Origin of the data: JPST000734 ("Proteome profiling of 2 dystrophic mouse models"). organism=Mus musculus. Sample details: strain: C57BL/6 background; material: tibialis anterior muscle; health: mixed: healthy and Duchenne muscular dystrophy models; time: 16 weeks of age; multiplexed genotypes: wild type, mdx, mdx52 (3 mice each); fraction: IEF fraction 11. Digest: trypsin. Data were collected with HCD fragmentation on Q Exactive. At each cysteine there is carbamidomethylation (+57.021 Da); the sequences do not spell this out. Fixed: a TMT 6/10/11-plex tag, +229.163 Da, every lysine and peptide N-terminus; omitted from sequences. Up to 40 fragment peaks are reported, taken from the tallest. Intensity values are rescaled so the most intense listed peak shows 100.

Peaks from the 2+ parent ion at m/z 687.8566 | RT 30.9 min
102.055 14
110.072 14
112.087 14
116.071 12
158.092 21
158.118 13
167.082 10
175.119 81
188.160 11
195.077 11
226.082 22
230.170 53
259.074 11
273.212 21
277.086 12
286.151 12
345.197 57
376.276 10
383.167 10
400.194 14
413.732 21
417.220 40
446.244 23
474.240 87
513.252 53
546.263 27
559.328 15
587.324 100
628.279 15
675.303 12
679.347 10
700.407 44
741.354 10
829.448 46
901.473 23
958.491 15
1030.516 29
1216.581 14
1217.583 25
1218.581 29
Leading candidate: DELIEENQR, 99%
Mods: only the fixed ones
Error: -0.2 ppm
Explained intensity: 70%
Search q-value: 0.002
Order not shown by the fragments: N7-Q8
Ions assigned: 175.119 y1, 417.220 y3, 546.263 y4, 675.303 y5, 901.473 y7, 1030.516 y8, 345.197 b1, 474.240 b2, 587.324 b3, 700.407 b4, 829.448 b5, 958.491 b6, 158.092 y1-17, 286.151 y2-17, 400.194 y3-17, 446.244 a2, 559.328 a3, 679.347 prec-17^2, 102.055 imm. E, 112.087 imm. R-17, 230.170 whole tag